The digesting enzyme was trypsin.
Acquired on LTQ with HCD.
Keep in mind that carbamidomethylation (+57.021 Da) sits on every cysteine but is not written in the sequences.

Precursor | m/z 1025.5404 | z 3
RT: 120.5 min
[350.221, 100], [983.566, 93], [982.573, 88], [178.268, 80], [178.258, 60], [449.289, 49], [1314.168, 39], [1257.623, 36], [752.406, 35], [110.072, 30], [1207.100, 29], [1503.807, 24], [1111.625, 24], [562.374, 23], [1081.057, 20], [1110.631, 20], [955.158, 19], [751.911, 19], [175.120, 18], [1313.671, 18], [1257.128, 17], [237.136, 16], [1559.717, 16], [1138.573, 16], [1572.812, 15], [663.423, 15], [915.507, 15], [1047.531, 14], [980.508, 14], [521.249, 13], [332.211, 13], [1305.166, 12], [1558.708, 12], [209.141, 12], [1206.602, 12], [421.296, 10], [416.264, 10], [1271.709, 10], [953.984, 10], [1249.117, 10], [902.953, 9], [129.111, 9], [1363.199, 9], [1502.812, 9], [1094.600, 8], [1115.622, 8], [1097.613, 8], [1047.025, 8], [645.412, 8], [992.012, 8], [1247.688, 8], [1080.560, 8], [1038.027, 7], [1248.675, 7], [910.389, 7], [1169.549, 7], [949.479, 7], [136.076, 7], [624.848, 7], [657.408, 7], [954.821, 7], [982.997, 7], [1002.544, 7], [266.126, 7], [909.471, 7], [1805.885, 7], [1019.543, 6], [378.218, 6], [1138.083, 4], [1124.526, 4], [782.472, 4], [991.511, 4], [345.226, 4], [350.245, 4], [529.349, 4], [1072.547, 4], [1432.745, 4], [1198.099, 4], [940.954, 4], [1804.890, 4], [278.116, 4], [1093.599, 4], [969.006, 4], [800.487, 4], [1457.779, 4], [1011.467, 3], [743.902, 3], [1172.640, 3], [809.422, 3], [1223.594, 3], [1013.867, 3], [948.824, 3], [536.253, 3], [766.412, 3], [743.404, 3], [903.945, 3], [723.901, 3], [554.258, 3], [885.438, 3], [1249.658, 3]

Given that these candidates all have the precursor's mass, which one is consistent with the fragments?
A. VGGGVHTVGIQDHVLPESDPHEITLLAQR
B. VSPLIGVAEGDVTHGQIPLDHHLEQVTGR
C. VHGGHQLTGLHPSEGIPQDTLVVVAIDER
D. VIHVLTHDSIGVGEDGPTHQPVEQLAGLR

VIHVLTHDSIGVGEDGPTHQPVEQLAGLR, labeled D. Matching the b and y ions to the spectrum gives 3 for A, 2 for B, 4 for C and 33 for D.

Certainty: 95%
Competing matches: VIHVLTHDSIGVGEDGPTHQPVEQIAGLR [5%]
Fragment ions under the best match: 110.072 immonium H, 175.120 y1, 209.141 int. HV-CO, 237.136 int. HV, 266.126 int. HQ, 332.211 b6^2+, 345.226 y3, 350.221 b3, 416.264 y4, 421.296 a4, 449.289 b4, 529.349 y5, 562.374 b5, 645.412 b6-H2O, 657.408 y6, 663.423 b6, 743.404 y14-NH3^2+, 743.902 y14-NH3^2+ 13C, 751.911 y14^2+, 782.472 b7-H2O, 800.487 b7, 809.422 y15^2+, 915.507 b8, 954.821 y27^3+, 955.158 y27^3+ 13C, 980.508 y19^2+, 982.573 y9, 982.997 b19^2+, 1002.544 b9, 1019.543 precursor-H2O^3+, 1038.027 b20-H2O^2+, 1047.025 b20^2+, 1047.531 b20^2+ 13C, 1080.560 y21^2+, 1093.599 y10-NH3, 1097.613 b10-H2O, 1110.631 y10, 1111.625 y10 13C, 1115.622 b10, 1138.083 y22^2+, 1172.640 b11, 1198.099 y23-NH3^2+, 1206.602 y23^2+, 1207.100 y23^2+ 13C, 1247.688 y11, 1257.128 y24^2+, 1257.623 y24^2+ 13C, 1271.709 b12, 1305.166 y25-NH3^2+, 1313.671 y25^2+, 1314.168 y25^2+ 13C, 1363.199 y26^2+, 1457.779 b14, 1502.812 y14, 1572.812 b15